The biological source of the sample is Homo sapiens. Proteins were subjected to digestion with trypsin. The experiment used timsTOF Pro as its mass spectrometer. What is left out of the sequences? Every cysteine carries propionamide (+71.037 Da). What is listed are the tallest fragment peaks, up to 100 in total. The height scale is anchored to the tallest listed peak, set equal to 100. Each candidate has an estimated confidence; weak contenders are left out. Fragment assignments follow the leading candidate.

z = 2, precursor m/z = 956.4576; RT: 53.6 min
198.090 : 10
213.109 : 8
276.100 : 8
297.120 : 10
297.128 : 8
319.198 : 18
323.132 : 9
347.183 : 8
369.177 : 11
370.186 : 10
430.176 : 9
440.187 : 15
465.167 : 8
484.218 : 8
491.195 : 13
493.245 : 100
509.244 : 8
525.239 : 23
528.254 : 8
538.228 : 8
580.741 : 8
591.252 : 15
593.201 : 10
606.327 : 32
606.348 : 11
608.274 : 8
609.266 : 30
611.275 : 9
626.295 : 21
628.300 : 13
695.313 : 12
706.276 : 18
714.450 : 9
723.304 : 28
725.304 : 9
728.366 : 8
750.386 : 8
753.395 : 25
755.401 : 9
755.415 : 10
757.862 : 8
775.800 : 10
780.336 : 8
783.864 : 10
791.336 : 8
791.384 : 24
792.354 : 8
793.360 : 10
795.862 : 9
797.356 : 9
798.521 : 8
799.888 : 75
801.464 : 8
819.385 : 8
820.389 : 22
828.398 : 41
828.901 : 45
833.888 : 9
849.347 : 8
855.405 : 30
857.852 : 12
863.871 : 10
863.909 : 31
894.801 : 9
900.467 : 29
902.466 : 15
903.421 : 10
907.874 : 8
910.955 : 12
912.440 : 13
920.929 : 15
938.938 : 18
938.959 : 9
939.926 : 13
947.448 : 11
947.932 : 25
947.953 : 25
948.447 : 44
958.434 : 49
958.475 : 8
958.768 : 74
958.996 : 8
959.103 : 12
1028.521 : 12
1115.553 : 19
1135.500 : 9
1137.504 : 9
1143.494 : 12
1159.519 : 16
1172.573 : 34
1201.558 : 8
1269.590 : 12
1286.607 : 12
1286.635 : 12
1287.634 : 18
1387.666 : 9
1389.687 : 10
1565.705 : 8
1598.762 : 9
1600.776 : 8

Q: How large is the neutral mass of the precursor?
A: A neutral mass of 1910.901 Da follows from (m/z − 1.00728) × 2.

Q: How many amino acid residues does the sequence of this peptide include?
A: Residues: 18.

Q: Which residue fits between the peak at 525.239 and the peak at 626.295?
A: gap=101.056; residue=threonine (T); residue mass=101.048

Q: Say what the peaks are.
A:
* 493.245 = y4
* 799.888 = y14++
* 828.901 = y15++ M+1
* 828.398 = y15++
* 1172.573 = y10
* 606.327 = y5
* 863.909 = y16++
* 609.266 = b7-NH3
* 855.405 = y16-NH3++
* 900.467 = y7
* 723.304 = b8-NH3
* 947.932 = precursor-NH3++
* 753.395 = y6
* 791.384 = y14-NH3++
* 525.239 = b6
* 626.295 = b7
* 1115.553 = y9
* 319.198 = y3
* 1159.519 = b12
* 920.929 = y17++
* 912.440 = y17-NH3++
* 1286.607 = y11
* 1028.521 = y8
* 1269.590 = y11-NH3
* 947.448 = precursor-H2O++
* 297.120 = b4-NH3
* 1387.666 = y12
* 797.356 = b9
* 1598.762 = y14
* 608.274 = b7-H2O
* 780.336 = b9-NH3
* 276.100 = internal CT
* 484.218 = internal PNTNG
* 819.385 = y15-H2O++

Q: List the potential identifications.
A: ANAGPNTNGSQFFICTAK
Estimated confidence: 99%